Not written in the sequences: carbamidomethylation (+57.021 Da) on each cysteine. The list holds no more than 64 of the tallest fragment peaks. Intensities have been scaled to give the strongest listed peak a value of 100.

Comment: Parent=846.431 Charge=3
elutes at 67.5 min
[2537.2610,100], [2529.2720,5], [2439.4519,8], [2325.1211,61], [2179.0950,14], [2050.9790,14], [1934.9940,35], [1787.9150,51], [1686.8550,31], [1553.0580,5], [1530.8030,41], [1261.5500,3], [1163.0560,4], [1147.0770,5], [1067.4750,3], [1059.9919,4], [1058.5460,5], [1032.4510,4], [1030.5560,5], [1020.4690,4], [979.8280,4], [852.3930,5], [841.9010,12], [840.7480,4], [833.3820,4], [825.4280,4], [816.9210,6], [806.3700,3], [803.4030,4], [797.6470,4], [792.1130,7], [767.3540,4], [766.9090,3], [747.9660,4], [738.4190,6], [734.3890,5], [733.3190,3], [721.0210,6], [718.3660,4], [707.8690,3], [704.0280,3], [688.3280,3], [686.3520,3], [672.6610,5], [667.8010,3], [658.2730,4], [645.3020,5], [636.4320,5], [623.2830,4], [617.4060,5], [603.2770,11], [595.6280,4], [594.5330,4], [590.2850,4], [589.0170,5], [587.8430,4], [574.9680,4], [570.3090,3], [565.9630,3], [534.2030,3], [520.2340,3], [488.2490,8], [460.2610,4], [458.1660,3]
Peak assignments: b4 at 488.2490, b5 at 603.2770, b6-NH3 at 733.3190, y7-NH3 at 803.4030, b7-H2O at 833.3820, prec-NH3³⁺ at 840.7480, b20-NH3²⁺ at 1059.9919, y22²⁺ at 1163.0560, y15 at 1530.8030, y17 at 1686.8550, y18 at 1787.9150, y19 at 1934.9940, y22 at 2325.1211, prec at 2537.2610
Sequence: VLM(ox)QDFTGVPGAVDLASM(ox)RDAIAK, 90%
Formula: C109H181N29O36S2
Share of listed intensity explained: 60%
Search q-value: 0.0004
Stretches of unproven order: V1-L2, M3-Q4, G8-V9, P10-K24

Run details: The proteins were cleaved with trypsin. Note that the instrument was timsTOF Pro.